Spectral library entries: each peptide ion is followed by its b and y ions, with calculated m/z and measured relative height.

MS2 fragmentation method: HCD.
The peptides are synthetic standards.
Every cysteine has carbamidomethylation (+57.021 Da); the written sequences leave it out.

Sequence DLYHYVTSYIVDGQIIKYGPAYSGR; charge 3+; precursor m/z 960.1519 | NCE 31
175.119 <6> "y(1)"
229.118 <9> "b(2)"
232.140 <4> "y(2)"
319.172 <9> "y(3)"
325.666 <1> "y(6)++"
392.182 <3> "b(3)"
482.236 <7> "y(4)"
499.756 <18> "y(9)++"
529.241 <52> "b(4)"
556.298 <10> "y(10)++"
571.761 <6> "b(9)++"
612.840 <4> "y(11)++"
628.303 <13> "b(10)++"
650.326 <26> "y(6)"
676.870 <1> "y(12)++"
677.838 <6> "b(11)++"
692.304 <41> "b(5)"
705.380 <32> "y(13)++"
707.347 <82> "y(7)"
762.894 <7> "y(14)++"
791.372 <27> "b(6)"
812.428 <9> "y(15)++"
827.891 <1> "b(14)++"
868.970 <7> "y(16)++"
870.410 <100> "y(8)"
884.433 <7> "b(15)++"
892.420 <12> "b(7)"
950.502 <7> "y(17)++"
979.452 <9> "b(8)"
994.018 <15> "y(18)++"
998.505 <65> "y(9)"
1044.542 <31> "y(19)++"
1086.554 <3> "b(18)++"
1094.076 <26> "y(20)++"
1111.589 <55> "y(10)"
1142.515 <15> "b(9)"
1175.608 <30> "y(21)++"
1224.674 <17> "y(11)"
1244.137 <6> "y(22)++"
1255.599 <23> "b(10)"
1325.669 <1> "y(23)++"
1352.732 <5> "y(12)"
1354.668 <8> "b(11)"
1409.754 <16> "y(13)"
1469.695 <5> "b(12)"
1524.781 <19> "y(14)"
1623.849 <11> "y(15)"
1654.775 <8> "b(14)"
1767.859 <3> "b(15)"
1880.943 <2> "b(16)"

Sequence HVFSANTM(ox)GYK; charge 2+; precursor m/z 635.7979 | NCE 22
147.113 <2> "y(1)"
237.135 <100> "b(2)"
367.198 <2> "y(3)"
384.203 <9> "b(3)"
471.235 <2> "b(4)"
481.213 <1> "b(9)++"
542.272 <2> "b(5)"
567.268 <2> "y(10)++"
615.281 <1> "y(5)"
729.324 <2> "y(6)"
800.361 <3> "y(7)"
887.393 <11> "y(8)"
1034.461 <78> "y(9)"
1124.483 <2> "b(10)"
1133.530 <10> "y(10)"

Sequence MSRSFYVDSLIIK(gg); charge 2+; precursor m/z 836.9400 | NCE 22
261.156 <83> "y(1)"
374.240 <100> "y(2)"
487.324 <22> "y(3)"
593.782 <10> "b(10)++"
600.408 <4> "y(4)"
609.281 <5> "b(5)"
650.324 <19> "b(11)++"
687.440 <8> "y(5)"
706.866 <6> "b(12)++"
771.420 <2> "y(12)++"
772.345 <8> "b(6)"
802.467 <11> "y(6)"
871.413 <14> "b(7)"
901.535 <3> "y(7)"
986.440 <14> "b(8)"
1064.599 <3> "y(8)"
1073.472 <6> "b(9)"
1186.556 <31> "b(10)"
1299.640 <93> "b(11)"
1412.724 <72> "b(12)"

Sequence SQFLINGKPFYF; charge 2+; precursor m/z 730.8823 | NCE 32
166.086 <10> "y(1)"
216.098 <100> "b(2)"
329.150 <18> "y(2)"
363.166 <69> "b(3)"
476.250 <18> "b(4)"
573.271 <39> "y(4)"
589.334 <5> "b(5)"
701.366 <5> "y(5)"
758.387 <13> "y(6)"
760.399 <1> "b(7)"
872.430 <21> "y(7)"
985.514 <19> "y(8)"
1098.598 <9> "y(9)"
1132.615 <3> "b(10)"
1245.667 <9> "y(10)"

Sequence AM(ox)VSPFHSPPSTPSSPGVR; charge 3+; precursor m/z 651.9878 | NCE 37
175.119 <14> "y(1)"
214.634 <3> "y(4)++"
219.080 <70> "b(2)"
318.148 <12> "b(3)"
331.209 <3> "y(3)"
350.193 <23> "y(7)++"
393.684 <1> "b(7)++"
400.717 <2> "y(8)++"
405.180 <6> "b(4)"
428.262 <28> "y(4)"
437.200 <2> "b(8)++"
485.726 <1> "b(9)++"
492.759 <6> "y(10)++"
502.233 <1> "b(5)"
515.294 <21> "y(5)"
541.285 <34> "y(11)++"
602.326 <38> "y(6)"
649.301 <2> "b(6)"
653.331 <5> "y(13)++"
699.378 <100> "y(7)"
775.392 <3> "y(15)++"
786.360 <4> "b(7)"
800.426 <12> "y(8)"
818.908 <1> "y(16)++"
868.442 <1> "y(17)++"
873.392 <7> "b(8)"
887.458 <17> "y(9)"
984.511 <27> "y(10)"
1081.564 <55> "y(11)"
1168.596 <22> "y(12)"
1305.655 <3> "y(13)"

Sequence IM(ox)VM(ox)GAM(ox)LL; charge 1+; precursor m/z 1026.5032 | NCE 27
261.127 <33> "b(2)"
360.195 <47> "b(3)"
392.221 <21> "y(3)"
463.258 <2> "y(4)"
507.231 <63> "b(4)"
520.280 <11> "y(5)"
564.252 <16> "b(5)"
635.289 <100> "b(6)"
667.315 <56> "y(6)"
766.384 <64> "y(7)"
782.325 <90> "b(7)"
895.409 <61> "b(8)"
913.419 <6> "y(8)"

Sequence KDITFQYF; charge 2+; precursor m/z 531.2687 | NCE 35
166.086 <100> "y(1)"
244.129 <15> "b(2)"
329.150 <49> "y(2)"
357.213 <19> "b(3)"
367.198 <2> "b(6)++"
457.208 <3> "y(3)"
458.261 <25> "b(4)"
605.329 <31> "b(5)"
733.388 <40> "b(6)"
896.451 <11> "b(7)"